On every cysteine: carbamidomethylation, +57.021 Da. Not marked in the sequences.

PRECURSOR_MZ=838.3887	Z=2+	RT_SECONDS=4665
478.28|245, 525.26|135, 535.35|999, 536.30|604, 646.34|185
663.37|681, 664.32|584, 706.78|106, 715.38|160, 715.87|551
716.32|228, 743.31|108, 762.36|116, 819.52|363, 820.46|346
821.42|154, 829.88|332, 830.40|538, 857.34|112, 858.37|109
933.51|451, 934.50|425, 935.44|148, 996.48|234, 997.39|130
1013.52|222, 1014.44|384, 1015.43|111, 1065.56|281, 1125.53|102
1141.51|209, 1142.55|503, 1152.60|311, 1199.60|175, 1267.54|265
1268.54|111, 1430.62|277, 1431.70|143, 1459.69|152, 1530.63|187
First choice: FVYDSMNGVQGPYAK
Assignment confidence: 99%
Modified residues: none
Calculated monoisotopic mass: 1674.7712 Da
Cleavages seen: 7 of 14
Precursor neutral mass: 1674.763 Da
Order not fixed by the main ion series: F1-D4, S5-M6, P12-K15
Peak labels: 535.35 [y5]; 663.37 [y6]; 933.51 [y9]; 819.52 [y8]; 829.88 [p-H2O 2+]; 1430.62 [a13]; 478.28 [y4]; 996.48 [b9-NH3]; 1013.52 [b9]; 1141.51 [b10]; 646.34 [y6-NH3]; 715.38 [a6 or y13 2+]; 525.26 [b4]; 997.39 [b9-NH3 13C]; 762.36 [y7]; 857.34 [b7]; 743.31 [b6]

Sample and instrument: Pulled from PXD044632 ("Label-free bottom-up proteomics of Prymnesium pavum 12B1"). The origin of the sample is Prymnesium parvum. Conditions of this sample: strain: 12B1; material: lyophilized cell pellet; extract: tryptic peptides (urea/SDS lysate). The enzyme used for digestion was trypsin. Spectra from Orbitrap Fusion, fragmentation method CID. Expect fragment mass errors of up to 0.5 m/z.